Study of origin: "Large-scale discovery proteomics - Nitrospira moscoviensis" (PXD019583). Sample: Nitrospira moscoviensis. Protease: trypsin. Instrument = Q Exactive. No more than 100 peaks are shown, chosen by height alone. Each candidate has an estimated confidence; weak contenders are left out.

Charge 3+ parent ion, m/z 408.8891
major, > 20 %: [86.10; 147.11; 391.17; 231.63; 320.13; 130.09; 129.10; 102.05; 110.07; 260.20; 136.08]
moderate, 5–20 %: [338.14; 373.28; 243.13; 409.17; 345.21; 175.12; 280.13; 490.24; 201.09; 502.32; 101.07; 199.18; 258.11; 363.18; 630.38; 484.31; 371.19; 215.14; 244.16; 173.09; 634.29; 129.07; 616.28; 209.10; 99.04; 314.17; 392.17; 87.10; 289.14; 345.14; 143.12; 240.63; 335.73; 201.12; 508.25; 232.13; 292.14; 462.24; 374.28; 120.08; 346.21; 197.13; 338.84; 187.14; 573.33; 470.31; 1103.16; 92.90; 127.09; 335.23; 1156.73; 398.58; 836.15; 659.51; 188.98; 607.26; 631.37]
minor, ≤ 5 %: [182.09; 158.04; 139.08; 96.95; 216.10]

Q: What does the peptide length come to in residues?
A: It contains 12 residues.

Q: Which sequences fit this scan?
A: EAHAVSGAELIK
Match probability: 0.99
Could also be: none in contention

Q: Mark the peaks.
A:
86.10 L/I immonium
87.10 L/I immonium iso1
101.07 int GA-CO
102.05 a1+
110.07 H immonium
129.07 int GA
129.10 y1-H2O+
130.09 y1-NH3+
147.11 y1+
173.09 a2+
187.14 y3++
201.09 b2+
209.10 int AH
215.14 int EL-CO
216.10 int SGA
243.13 int EL
258.11 int GAE
260.20 y2+
289.14 b6-H2O++
314.17 int AEL
320.13 b3-H2O+
338.14 b3+
345.14 int SGAE
371.19 int GAEL
373.28 y3+
374.28 y3+ iso1
391.17 b4-H2O+
392.17 b4-H2O+ iso1
484.31 y4-H2O+
490.24 b5-H2O+
502.32 y4+
508.25 b5+
630.38 y6+
634.29 b7-H2O+

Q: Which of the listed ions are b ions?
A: b2, b3 and b5.

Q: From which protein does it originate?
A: Pentapeptide repeat-containing protein (NITMOv2_1338, A0A0K2G9W8), residues 54 to 65.

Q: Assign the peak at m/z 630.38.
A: m/z 630.38 corresponds to y6+, i.e. the last 6 residues (GAELIK), charge 1+.

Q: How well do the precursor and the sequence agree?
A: That is an error of -4.5 ppm, since the calculated m/z is 408.8909.